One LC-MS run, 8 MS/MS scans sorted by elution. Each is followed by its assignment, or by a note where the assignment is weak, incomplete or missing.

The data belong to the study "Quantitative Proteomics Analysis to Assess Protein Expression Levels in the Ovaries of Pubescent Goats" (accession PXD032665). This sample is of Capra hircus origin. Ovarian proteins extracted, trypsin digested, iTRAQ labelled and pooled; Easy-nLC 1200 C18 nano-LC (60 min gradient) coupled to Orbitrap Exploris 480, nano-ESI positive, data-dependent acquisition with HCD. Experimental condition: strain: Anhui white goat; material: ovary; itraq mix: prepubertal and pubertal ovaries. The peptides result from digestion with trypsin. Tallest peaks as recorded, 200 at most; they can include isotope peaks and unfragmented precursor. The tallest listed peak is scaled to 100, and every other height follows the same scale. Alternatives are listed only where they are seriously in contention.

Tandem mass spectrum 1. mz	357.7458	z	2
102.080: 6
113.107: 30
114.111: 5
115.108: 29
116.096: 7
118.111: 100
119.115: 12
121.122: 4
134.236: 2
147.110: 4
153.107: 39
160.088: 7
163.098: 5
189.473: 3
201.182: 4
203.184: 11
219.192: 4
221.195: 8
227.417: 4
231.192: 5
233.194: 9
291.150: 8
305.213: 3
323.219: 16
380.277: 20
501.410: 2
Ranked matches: no reliable match

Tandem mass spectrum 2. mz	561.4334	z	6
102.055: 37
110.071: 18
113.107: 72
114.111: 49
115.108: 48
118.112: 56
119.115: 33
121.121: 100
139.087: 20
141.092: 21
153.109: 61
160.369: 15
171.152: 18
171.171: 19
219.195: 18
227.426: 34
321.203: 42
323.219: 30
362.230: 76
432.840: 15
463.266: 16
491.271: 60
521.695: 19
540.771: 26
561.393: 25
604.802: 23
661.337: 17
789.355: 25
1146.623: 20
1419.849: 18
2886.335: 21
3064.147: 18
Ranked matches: not identified

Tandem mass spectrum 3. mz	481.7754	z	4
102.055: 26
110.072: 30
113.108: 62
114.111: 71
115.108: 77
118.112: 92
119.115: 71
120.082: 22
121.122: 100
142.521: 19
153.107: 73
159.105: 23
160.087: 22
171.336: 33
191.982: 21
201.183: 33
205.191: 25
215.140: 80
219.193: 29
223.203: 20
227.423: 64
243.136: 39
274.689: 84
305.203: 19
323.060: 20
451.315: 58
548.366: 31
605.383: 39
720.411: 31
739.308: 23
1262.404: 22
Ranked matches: unknown

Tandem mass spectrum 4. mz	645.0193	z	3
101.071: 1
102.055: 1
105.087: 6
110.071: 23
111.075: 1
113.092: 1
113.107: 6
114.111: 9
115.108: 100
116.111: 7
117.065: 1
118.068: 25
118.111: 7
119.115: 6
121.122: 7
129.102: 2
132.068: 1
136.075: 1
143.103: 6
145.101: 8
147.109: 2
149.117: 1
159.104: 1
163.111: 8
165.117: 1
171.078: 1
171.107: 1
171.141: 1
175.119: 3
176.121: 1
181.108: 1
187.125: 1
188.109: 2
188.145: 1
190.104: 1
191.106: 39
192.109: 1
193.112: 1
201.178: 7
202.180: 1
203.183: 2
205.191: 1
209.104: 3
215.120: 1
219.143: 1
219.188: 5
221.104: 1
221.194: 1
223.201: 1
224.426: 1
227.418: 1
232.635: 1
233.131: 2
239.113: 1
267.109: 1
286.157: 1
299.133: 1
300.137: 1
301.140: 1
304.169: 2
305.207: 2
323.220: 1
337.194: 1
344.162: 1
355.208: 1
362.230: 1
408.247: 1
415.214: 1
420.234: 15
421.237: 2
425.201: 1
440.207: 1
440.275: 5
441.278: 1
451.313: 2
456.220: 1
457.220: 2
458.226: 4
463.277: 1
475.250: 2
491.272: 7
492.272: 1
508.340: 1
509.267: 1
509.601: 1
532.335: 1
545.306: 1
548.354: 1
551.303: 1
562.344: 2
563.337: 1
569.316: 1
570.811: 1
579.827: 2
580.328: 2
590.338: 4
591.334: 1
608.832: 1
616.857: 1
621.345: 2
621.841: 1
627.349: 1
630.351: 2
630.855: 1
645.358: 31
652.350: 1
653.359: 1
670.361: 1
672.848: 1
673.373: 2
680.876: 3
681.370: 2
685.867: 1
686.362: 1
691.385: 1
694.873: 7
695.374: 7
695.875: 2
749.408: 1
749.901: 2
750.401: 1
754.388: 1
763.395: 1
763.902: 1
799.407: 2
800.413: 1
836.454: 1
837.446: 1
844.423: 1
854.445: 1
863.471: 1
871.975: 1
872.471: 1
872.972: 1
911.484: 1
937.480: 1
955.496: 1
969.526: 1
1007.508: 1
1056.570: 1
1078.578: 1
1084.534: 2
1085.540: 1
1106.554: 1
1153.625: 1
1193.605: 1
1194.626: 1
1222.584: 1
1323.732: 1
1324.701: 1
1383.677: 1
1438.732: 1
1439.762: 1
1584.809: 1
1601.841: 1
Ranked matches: unidentified

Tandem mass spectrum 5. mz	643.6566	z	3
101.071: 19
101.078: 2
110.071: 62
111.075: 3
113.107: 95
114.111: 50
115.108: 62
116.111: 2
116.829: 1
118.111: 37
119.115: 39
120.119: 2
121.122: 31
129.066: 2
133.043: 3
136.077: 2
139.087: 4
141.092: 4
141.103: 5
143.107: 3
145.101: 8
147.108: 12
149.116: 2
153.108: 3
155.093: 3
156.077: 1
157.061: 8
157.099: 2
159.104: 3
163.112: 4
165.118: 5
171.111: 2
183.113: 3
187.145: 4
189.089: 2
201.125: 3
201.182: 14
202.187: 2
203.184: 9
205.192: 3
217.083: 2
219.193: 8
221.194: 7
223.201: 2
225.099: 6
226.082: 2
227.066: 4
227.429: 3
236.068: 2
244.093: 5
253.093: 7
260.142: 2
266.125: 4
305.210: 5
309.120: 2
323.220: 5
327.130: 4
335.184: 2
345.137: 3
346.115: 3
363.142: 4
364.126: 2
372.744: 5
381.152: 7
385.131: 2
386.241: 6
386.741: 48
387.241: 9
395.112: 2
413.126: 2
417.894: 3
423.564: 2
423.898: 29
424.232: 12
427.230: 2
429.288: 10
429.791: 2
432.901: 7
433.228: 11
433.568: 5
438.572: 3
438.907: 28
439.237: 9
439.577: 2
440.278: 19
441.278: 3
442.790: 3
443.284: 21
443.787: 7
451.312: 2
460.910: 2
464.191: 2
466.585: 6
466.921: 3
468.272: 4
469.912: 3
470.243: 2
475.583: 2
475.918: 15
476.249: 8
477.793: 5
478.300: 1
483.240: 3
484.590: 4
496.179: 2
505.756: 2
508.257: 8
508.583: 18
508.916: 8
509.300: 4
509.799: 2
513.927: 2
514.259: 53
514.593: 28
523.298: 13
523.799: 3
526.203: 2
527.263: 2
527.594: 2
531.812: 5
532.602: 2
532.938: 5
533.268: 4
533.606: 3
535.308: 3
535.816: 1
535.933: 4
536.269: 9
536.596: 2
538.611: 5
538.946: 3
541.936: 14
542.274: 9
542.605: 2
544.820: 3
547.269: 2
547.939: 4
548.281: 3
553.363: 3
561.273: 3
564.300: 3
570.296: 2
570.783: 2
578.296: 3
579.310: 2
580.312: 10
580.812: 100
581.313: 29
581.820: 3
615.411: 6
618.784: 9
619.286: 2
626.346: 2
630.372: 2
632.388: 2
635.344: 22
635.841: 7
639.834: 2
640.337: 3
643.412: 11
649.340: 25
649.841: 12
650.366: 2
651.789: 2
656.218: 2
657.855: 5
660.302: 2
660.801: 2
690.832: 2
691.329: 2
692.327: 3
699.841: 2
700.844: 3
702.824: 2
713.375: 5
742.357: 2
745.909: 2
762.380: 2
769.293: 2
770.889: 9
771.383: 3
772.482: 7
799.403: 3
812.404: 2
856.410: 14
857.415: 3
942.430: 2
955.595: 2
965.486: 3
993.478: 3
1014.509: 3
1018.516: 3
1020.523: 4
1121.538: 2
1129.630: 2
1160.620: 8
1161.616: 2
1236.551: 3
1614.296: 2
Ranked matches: no peptide assigned

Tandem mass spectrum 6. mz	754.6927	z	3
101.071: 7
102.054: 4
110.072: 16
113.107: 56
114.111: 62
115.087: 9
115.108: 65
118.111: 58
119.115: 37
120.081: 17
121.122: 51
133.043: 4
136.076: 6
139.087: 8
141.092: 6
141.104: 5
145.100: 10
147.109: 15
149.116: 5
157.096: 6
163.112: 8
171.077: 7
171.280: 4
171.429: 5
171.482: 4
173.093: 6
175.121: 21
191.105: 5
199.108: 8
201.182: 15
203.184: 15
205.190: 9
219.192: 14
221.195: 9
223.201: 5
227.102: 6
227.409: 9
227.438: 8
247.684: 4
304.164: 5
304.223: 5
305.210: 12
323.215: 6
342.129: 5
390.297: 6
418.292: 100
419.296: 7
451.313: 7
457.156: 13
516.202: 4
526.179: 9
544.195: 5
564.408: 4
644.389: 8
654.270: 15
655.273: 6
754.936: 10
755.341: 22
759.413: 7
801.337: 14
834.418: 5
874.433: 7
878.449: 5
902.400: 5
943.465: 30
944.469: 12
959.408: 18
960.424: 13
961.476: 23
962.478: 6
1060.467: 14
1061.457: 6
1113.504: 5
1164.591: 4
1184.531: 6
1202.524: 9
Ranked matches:
- (+304.21)-LPEDDSVAATGTFSC(+57.02)TMR [99%]
Intensity explained: 67%
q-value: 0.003
Fragment assignments: y1 = 175.121, y5 = 654.270, y6 = 801.337, y7 = 902.400, y8 = 959.408, y9 = 1060.467, y11 = 1202.524, b1 = 418.292, b3 = 644.389, b4 = 759.413, b5 = 874.433, b6 = 961.476, y11-H2O = 1184.531, b6-H2O = 943.465, a1 = 390.297, AT internal = 173.093, PE-CO internal = 199.108, PE internal = 227.102, PED internal = 342.129, PEDD internal = 457.156, Imm-E = 102.054, Imm-C(cam) = 133.043, whole tag = 305.210, reporter = 113.107, reporter = 114.111, reporter = 115.108, reporter = 118.111, reporter = 119.115, reporter = 121.122, b1+i = 419.296, y5+i = 655.273, b6-H2O+i = 944.469, b6+i = 962.478

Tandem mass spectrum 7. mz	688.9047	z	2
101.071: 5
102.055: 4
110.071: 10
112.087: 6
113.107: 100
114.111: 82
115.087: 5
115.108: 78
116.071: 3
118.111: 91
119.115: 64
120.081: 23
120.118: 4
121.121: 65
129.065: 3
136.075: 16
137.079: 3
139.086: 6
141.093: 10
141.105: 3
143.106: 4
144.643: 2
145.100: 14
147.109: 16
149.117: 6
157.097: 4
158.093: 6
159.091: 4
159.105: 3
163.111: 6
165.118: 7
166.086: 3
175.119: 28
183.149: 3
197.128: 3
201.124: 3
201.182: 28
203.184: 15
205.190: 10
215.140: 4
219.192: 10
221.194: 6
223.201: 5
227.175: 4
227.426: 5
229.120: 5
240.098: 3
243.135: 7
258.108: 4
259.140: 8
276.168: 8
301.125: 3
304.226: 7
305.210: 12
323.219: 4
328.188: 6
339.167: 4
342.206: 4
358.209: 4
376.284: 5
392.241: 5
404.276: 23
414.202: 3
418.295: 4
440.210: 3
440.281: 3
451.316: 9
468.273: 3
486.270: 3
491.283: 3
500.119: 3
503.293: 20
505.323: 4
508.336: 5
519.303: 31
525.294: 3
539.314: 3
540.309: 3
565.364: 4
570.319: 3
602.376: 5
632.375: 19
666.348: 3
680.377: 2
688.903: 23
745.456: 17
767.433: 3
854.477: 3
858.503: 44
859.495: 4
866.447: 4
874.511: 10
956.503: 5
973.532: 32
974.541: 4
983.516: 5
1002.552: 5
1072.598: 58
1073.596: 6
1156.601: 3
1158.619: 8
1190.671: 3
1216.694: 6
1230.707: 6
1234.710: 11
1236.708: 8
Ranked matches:
- (+304.21)-VDLLEQVTR [55%]
Fragment assignments: y1 = 175.119, y2 = 276.168, y4 = 503.293, y7 = 858.503, y8 = 973.532, b1 = 404.276, b2 = 519.303, b5 = 874.511, y1-NH3 = 158.093, y2-NH3 = 259.140, y3-NH3 = 358.209, y4-NH3 = 486.270, y8-NH3 = 956.503, a1 = 376.284, p²⁺ = 688.903, Imm-Q = 101.071, Imm-E = 102.055, Imm-R-NH3 = 112.087, whole tag = 305.210, reporter = 113.107, reporter = 114.111, reporter = 115.108, reporter = 118.111, reporter = 119.115, reporter = 120.118, reporter = 121.121, y8+i = 974.541

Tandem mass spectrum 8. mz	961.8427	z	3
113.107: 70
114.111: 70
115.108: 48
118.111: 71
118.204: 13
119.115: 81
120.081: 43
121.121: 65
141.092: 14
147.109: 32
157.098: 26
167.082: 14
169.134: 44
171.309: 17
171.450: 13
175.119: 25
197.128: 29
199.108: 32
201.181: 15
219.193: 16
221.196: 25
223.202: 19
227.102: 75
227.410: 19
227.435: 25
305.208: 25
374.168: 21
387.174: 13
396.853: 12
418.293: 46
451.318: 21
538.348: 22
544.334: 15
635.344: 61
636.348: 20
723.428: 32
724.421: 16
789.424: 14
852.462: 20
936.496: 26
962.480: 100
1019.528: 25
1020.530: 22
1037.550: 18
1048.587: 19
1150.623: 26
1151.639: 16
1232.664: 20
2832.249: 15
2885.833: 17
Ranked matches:
- (+304.21)-LGC(+57.02)PGFTLPEFQPSPVEGGASK(+304.21) [99%]
Intensity explained: 53%
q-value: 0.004
Fragment assignments: y1 = 451.318, y2 = 538.348, y5 = 723.428, y6 = 852.462, y8 = 1048.587, y10 = 1232.664, b1 = 418.293, b3 = 635.344, b5 = 789.424, b6 = 936.496, b7 = 1037.550, b8 = 1150.623, b7-H2O = 1019.528, PEF internal = 374.168, reporter = 113.107, reporter = 114.111, reporter = 115.108, reporter = 118.111, reporter = 119.115, reporter = 121.121, b3+i = 636.348, b7-H2O+i = 1020.530